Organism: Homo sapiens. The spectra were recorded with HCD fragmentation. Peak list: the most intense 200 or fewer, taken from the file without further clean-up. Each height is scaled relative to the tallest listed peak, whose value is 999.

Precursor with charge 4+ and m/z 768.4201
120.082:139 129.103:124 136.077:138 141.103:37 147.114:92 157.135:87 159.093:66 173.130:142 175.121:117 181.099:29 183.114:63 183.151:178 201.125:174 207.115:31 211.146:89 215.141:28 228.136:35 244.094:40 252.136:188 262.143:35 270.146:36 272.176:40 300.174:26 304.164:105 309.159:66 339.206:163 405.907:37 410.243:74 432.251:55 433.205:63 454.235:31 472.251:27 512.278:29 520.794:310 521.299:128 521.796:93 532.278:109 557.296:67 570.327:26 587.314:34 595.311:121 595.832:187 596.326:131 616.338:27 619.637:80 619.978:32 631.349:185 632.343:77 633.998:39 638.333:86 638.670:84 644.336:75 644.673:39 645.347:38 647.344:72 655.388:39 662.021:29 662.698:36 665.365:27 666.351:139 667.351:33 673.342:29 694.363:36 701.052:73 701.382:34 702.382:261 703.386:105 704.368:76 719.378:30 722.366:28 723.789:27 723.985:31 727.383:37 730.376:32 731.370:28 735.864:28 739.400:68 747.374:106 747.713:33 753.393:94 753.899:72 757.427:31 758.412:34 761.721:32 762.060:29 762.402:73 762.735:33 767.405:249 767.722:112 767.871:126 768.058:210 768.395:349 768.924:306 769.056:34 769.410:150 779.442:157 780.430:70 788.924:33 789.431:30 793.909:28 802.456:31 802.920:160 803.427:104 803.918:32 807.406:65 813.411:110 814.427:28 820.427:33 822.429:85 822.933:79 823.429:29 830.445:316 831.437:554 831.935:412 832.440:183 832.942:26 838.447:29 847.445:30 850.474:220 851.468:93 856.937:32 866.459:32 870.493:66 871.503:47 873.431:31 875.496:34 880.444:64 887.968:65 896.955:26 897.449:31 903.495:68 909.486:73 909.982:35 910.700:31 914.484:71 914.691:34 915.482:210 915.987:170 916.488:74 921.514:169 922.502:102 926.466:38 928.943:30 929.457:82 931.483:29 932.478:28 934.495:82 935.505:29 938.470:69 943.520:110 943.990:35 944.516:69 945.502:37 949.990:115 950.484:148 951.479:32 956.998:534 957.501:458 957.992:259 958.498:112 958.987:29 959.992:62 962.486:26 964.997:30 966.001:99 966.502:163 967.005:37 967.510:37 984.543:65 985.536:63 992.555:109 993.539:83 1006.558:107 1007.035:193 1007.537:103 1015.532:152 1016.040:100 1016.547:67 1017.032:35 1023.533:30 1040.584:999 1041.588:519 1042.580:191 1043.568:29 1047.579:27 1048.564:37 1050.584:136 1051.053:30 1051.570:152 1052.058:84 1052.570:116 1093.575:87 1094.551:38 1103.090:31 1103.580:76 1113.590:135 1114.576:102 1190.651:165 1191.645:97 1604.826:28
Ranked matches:
1. TKDAGTIAGLNVLRIIN[Deamidated]EPTAAAIAYGLDK (40%)
2. TKDAGTIAGLN[Deamidated]VLRIINEPTAAAIAYGLDK (35%)
3. TKDAGTIAGLNVLRIINEPTAAAIAYGLDK at M+1 (15%)
Organism: Homo sapiens; Observed mass: 3069.651 Da
Fragment assignments (first sequence):
y8	850.474
y12++	595.832
y9	921.514
y12	1190.651
y7	779.442
y6	666.351
immonium Y	136.077
y1-H2O	129.103
y5	595.311
y10	992.555
y19-NH3++	1006.558
y12 M+1	1191.645
y1	147.114
y11	1093.575
y16-NH3++	822.429
y16-NH3++ M+1	822.933
y7-NH3	762.402
y9-H2O	903.495
y4	432.251
y2	262.143
y12-NH3++	587.314
b8	758.412
y6 M+1	667.351
b24+++	802.456
y16-NH3++ M+2	823.429